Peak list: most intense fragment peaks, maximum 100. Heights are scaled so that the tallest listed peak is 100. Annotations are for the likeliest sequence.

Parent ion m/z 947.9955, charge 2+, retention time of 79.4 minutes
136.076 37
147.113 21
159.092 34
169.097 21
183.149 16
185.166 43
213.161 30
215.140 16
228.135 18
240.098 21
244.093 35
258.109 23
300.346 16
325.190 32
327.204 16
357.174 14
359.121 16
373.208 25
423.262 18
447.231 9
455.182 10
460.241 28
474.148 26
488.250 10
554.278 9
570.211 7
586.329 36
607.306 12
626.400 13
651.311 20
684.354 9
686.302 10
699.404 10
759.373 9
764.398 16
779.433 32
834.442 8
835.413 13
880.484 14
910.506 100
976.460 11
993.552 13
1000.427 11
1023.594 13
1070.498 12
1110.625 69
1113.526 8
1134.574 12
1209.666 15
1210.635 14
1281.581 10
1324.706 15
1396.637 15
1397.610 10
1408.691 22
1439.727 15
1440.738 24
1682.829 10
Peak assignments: {"147.113": "y1", "423.262": "y3", "586.329": "y4", "699.404": "y5", "910.506": "y7", "1023.594": "y8", "1110.625": "y9", "1324.706": "y11", "1439.727": "y12", "1682.829": "y14", "213.161": "b2", "327.204": "b3", "686.302": "b6", "185.166": "a2", "325.190": "internal-LPN", "359.121": "internal-NED", "474.148": "internal-NEDD", "488.250": "internal-PNIY", "651.311": "internal-PNIYY", "764.398": "internal-PNIYYI", "136.076": "immonium Y", "1440.738": "y12+i"}
Likeliest peptide: VLNEDDVSLPNIYYIK
Probability correct: 99%
Modifications: none
Elemental formula: C87H135N19O28
Mass error: +2.1 ppm
Intensity explained: 51%
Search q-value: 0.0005
Organism: Plasmodium falciparum
Residues the ladder does not order: V1-L2, P10-N11, Y14-I15

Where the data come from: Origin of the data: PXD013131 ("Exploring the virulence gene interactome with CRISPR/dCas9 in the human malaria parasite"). Sample species: Plasmodium falciparum 3D7. The sample: strain: 3D7. Cleavage enzyme: trypsin. The peptide ions were fragmented by HCD; the mass spectrometer was Q Exactive HF-X.